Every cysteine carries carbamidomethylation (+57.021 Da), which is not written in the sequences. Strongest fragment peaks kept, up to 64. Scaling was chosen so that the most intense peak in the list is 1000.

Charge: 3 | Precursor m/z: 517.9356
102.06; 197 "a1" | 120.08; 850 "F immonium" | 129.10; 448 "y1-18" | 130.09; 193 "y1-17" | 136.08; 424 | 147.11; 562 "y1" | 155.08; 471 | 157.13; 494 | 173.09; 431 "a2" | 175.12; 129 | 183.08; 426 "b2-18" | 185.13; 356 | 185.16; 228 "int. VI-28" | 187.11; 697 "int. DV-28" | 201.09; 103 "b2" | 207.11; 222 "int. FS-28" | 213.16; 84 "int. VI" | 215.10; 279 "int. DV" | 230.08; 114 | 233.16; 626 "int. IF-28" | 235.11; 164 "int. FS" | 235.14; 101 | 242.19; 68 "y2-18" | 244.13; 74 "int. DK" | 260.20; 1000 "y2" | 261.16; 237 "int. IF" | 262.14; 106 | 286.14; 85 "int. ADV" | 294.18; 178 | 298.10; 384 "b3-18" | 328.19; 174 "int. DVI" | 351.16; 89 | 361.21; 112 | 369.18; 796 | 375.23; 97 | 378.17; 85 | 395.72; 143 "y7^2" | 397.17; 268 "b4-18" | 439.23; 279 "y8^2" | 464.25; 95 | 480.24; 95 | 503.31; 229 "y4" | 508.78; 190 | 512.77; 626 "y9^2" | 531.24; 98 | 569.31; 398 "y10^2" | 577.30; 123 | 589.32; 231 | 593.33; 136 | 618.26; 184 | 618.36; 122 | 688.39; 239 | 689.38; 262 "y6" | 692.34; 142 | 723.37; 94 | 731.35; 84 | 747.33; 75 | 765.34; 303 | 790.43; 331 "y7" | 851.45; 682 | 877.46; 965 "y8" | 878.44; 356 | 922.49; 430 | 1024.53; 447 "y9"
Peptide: EADVIFSTADKDLK - 0.99
Modified residues: none; Formula: C68H110N16O25; Calculated mass: 1550.7828 Da; Matched intensity: 61%; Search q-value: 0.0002
Probably mixed in: IAYVDIVDK (2+), giving b2 185.13, y3 361.21, y5 589.32, y6 688.39, y7 851.45, y8 922.49

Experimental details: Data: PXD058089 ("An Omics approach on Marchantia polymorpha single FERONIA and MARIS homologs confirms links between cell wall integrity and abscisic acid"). Sample source (organism): Marchantia polymorpha. Conditions of this sample: run type: fraction series; material: thallus with rhizoids; pooled conditions: Tak-1, Tak-2, Mpfer-1, Mpmri-1; extract: strong cation exchange fractionation; fraction: SCX fraction 5. Peptides were produced with trypsin as the protease. How were the spectra acquired? On Q Exactive Plus, using HCD.